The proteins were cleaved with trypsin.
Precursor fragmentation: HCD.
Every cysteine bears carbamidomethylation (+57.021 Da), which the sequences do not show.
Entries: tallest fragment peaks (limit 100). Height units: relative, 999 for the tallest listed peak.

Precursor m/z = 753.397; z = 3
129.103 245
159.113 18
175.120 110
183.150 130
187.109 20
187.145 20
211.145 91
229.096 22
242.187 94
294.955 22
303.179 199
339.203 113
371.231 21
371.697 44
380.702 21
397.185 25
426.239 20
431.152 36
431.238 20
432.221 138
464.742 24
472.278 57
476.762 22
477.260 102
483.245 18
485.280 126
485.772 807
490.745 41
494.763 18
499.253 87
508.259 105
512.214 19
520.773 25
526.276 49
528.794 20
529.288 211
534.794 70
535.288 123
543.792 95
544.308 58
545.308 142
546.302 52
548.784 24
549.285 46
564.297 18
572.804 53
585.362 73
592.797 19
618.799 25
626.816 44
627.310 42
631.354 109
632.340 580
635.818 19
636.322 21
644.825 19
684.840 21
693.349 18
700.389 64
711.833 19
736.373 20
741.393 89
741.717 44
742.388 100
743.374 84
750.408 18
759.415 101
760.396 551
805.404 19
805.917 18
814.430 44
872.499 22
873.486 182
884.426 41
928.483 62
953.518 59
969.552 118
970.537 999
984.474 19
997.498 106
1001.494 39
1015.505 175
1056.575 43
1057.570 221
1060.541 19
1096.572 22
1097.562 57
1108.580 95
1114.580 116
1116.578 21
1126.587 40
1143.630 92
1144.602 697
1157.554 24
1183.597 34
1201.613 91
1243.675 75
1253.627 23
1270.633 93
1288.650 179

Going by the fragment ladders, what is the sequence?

Taking the precursor at m/z 753.397 with its charge of 3+, we get a neutral mass of 2257.169 Da.

The y series is read from the C-terminus and starts from water plus a proton (19.018):
y1 175.120: +156.102 = R
y2 303.179: +128.059 = Q
y3 432.221: +129.042 = maybe E
y4 545.308: +113.087 = L/I
y5 632.340: +87.032 = S
y6 760.396: +128.056 = Q
y7 873.486: +113.090 = L/I
y8 970.537: +97.051 = P
y9 1057.570: +87.033 = S
y10 1144.602: +87.032 = S
y11 1243.675: +99.073 = V
From the last y ion up to MH+: 1014.50 = residues left unassigned

The b ladder begins at 1.007 (a proton) and is read from the N-terminus:
b2 242.187: +241.180 = possibly K + L/I
b3 371.231: +129.044 = E
b4 472.278: +101.047 = T
b5 585.362: +113.084 = L/I
b6 700.389: +115.027 = D
b7 814.430: +114.041 = N
b8 928.483: +114.053 = N
b9 1015.505: +87.022 = S
b10 1114.580: +99.075 = V
b11 1201.613: +87.033 = S
b12 1288.650: +87.037 = S

Sequence with mass gaps: [gap 241.180]ETLDNNSVSSPLQSL[gap 129.042]QR. L is written for L/I.

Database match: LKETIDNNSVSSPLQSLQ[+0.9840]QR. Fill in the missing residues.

241.180 Da is LK, whose residues add up to 241.179.
129.042 Da is Q[+0.9840], whose residues add up to 129.043.
Total: 2257.155 Da calculated, 2257.169 Da from the precursor.

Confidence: 95%
Fragment ions: SV-CO internal = 159.113 | y_1 = 175.120 | PL-CO internal = 183.150 | SV internal = 187.109 | PL internal = 211.145 | NN internal = 229.096 | b_2 = 242.187 | y_2 = 303.179 | PLQ internal = 339.203 | b_3 = 371.231 | y_6-H2O²⁺ = 371.697 | y_6²⁺ = 380.702 | SPLQ internal = 426.239 | DNNS internal = 431.152 | y_3 = 432.221 | b_8²⁺ = 464.742 | b_4 = 472.278 | y_8-H2O²⁺ = 476.762 | y_8-NH3²⁺ = 477.260 | y_8²⁺ = 485.772 | b_9-H2O²⁺ = 499.253 | b_9²⁺ = 508.259 | y_9-NH3²⁺ = 520.773 | y_9²⁺ = 529.288 | y_4 = 545.308 | b_10-H2O²⁺ = 548.784 | b_10-NH3²⁺ = 549.285 | y_10²⁺ = 572.804 | b_5 = 585.362 | b_11-NH3²⁺ = 592.797 | y_5 = 632.340 | b_12-H2O²⁺ = 635.818 | b_12-H2O²⁺ iso1 = 636.322 | b_12²⁺ = 644.825 | b_13-NH3²⁺ = 684.840 | b_13²⁺ = 693.349 | b_6 = 700.389 | y_6-H2O = 742.388 | y_6-NH3 = 743.374 | y_6 = 760.396 | b_15-NH3²⁺ = 805.404 | b_7 = 814.430 | y_7 = 873.486 | b_8 = 928.483 | y_8-NH3 = 953.518 | y_8 = 970.537 | b_9-H2O = 997.498 | b_9 = 1015.505 | y_9 = 1057.570 | b_10-H2O = 1096.572 | b_10-NH3 = 1097.562 | b_10 = 1114.580 | y_10-H2O = 1126.587 | y_10 = 1144.602 | b_11-H2O = 1183.597 | b_11 = 1201.613 | y_11 = 1243.675 | b_12-H2O = 1270.633 | b_12 = 1288.650